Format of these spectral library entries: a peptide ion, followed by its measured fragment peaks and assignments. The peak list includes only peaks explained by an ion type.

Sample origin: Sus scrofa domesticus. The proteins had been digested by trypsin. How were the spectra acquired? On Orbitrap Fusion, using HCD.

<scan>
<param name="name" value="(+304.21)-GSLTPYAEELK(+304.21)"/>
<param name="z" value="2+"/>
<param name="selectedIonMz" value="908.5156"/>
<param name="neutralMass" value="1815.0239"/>
<ms2>
  <Peak mz="362.229" intensity="54" label="b1"/>
  <Peak mz="449.262" intensity="44" label="b2"/>
  <Peak mz="451.314" intensity="100" label="y1"/>
  <Peak mz="534.354" intensity="24" label="a3"/>
  <Peak mz="562.348" intensity="56" label="b3"/>
  <Peak mz="564.401" intensity="23" label="y2"/>
  <Peak mz="645.382" intensity="47" label="b4-H2O"/>
  <Peak mz="663.394" intensity="71" label="b4"/>
  <Peak mz="1153.640" intensity="31" label="y7"/>
</ms2>
</scan>
P(correct): 99%

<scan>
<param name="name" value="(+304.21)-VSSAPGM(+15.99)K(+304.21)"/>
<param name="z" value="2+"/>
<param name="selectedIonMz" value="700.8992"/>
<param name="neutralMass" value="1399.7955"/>
<ms2>
  <Peak mz="376.283" intensity="20" label="a1"/>
  <Peak mz="404.276" intensity="100" label="b1"/>
  <Peak mz="451.313" intensity="38" label="y1"/>
  <Peak mz="473.298" intensity="11" label="b2-H2O"/>
  <Peak mz="491.310" intensity="21" label="b2"/>
  <Peak mz="560.330" intensity="26" label="b3-H2O"/>
  <Peak mz="578.341" intensity="32" label="b3"/>
  <Peak mz="621.386" intensity="18" label="a4"/>
  <Peak mz="631.367" intensity="30" label="b4-H2O"/>
  <Peak mz="649.379" intensity="49" label="b4"/>
  <Peak mz="668.902" intensity="58" label="precursor-CH4SO++"/>
  <Peak mz="688.424" intensity="81" label="y4-CH4SO"/>
  <Peak mz="752.421" intensity="25" label="y4"/>
  <Peak mz="759.458" intensity="11" label="y5-CH4SO"/>
  <Peak mz="846.490" intensity="9" label="y6-CH4SO"/>
  <Peak mz="933.527" intensity="38" label="y7-CH4SO"/>
  <Peak mz="997.521" intensity="13" label="y7"/>
</ms2>
</scan>
P(correct): 98%